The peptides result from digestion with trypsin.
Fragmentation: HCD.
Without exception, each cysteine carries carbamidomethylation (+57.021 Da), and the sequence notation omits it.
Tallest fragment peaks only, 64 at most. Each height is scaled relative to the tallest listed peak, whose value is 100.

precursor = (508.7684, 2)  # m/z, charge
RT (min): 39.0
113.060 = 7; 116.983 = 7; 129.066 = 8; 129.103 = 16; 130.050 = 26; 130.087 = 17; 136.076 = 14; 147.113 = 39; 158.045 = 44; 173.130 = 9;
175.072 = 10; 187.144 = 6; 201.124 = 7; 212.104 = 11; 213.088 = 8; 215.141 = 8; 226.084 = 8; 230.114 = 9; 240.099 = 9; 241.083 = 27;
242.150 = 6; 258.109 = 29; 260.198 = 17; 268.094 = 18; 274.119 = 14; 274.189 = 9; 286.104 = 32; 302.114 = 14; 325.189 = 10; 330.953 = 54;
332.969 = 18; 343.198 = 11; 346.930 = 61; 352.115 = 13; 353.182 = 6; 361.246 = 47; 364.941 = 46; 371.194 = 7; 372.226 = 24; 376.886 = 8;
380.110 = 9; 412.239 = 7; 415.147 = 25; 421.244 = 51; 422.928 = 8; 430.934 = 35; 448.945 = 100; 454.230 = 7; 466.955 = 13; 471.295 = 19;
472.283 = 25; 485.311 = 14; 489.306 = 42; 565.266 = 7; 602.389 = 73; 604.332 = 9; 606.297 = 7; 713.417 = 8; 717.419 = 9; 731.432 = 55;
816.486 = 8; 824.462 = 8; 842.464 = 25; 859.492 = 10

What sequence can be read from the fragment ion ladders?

For the precursor at m/z 508.7684 in charge state 2+, the neutral mass is 1015.522 Da.

The y ladder begins at 19.018 (water plus a proton) and is read from the C-terminus:
y1 147.113: +128.095 = K
y2 260.198: +113.085 = L/I
y3 361.246: +101.048 = T
y4 489.306: +128.060 = Q
y5 602.389: +113.083 = L/I
y6 731.432: +129.043 = E
y7 859.492: +128.060 = Q
Between the last y ion and the whole peptide (MH+): 157.04 = D with the terminal +42.01

b fragments, read from the N-terminus, starting with one proton (1.007):
b1 158.045: +157.038 = D with the terminal +42.01
b2 286.104: +128.059 = Q
b3 415.147: +129.043 = E

The matching sequence is [+42.0106]-DQEIQTLK, which has a calculated mass of 1015.519 Da. The masses do not tell L from I, so that choice is not read from the ladders.

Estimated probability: 99%
What each peak is:
m/z 129.103: y1-H2O
m/z 130.050: a1
m/z 130.087: y1-NH3
m/z 147.113: y1
m/z 158.045: b1
m/z 187.144: internal-TL-CO
m/z 212.104: internal-QT-H2O
m/z 215.141: internal-TL
m/z 230.114: internal-QT
m/z 242.150: internal-IQ
m/z 258.109: a2
m/z 260.198: y2
m/z 268.094: b2-H2O
m/z 286.104: b2
m/z 325.189: internal-IQT-H2O
m/z 343.198: internal-IQT
m/z 353.182: internal-QEI-H2O
m/z 361.246: y3
m/z 371.194: internal-QEI
m/z 415.147: b3
m/z 421.244: y7-H2O++
m/z 471.295: y4-H2O
m/z 472.283: y4-NH3
m/z 489.306: y4
m/z 602.389: y5
m/z 713.417: y6-H2O
m/z 731.432: y6
m/z 842.464: y7-NH3
m/z 859.492: y7